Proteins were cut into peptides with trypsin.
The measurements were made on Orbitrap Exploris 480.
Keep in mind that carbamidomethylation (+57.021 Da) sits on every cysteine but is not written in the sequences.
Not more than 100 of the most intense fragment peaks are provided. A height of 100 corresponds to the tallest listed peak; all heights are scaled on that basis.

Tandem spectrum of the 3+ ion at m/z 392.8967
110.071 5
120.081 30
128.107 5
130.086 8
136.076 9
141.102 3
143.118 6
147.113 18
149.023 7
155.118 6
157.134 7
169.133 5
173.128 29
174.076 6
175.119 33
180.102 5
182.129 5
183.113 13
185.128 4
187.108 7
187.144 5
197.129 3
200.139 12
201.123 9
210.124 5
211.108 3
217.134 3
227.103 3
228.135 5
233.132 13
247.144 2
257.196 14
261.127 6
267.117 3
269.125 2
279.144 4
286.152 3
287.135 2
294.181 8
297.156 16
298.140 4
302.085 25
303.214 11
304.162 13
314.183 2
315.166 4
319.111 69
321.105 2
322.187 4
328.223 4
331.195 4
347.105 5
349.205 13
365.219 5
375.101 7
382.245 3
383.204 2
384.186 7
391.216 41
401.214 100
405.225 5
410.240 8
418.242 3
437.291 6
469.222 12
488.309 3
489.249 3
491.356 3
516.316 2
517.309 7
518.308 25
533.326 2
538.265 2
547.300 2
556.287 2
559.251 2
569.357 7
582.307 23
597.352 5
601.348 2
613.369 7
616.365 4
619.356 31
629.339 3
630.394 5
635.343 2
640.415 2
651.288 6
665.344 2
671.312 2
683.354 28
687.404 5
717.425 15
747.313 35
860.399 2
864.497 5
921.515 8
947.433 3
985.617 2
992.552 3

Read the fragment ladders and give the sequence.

Given a precursor m/z of 392.8967 and a charge of 3+, the neutral mass equals 1175.668 Da.

y series, read from the C-terminus, beginning at water plus a proton (19.018):
y1 175.119: +156.101 = R
y2 303.214: +128.095 = K
y3 418.242: +115.028 = D
y4 517.309: +99.067 = V
y5 630.394: +113.085 = L/I
y6 717.425: +87.031 = S
y7 864.497: +147.072 = F
y8 921.515: +57.018 = G
y9 992.552: +71.037 = A
Step from the last y ion to MH+: 184.12 = possibly A + L/I (order not shown)

Putting the steps together: [184.12]AGFSLVDKR. This is not a full sequence. Read L as L or I.

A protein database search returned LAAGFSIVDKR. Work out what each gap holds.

- LA: calculated 184.121, observed 184.12
The whole peptide comes to 1175.666 Da, against 1175.668 measured.

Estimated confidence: confident
Peak identities:
- imm(F), 120.08
- a2, 157.13
- y1, 175.12
- b2, 185.13
- y2, 303.21
- y3-NH3, 401.21
- y3, 418.24
- y4, 517.31
- y5-NH3, 613.37
- y5, 630.39
- y6, 717.43
- y7, 864.50
- y8, 921.52
- y9, 992.55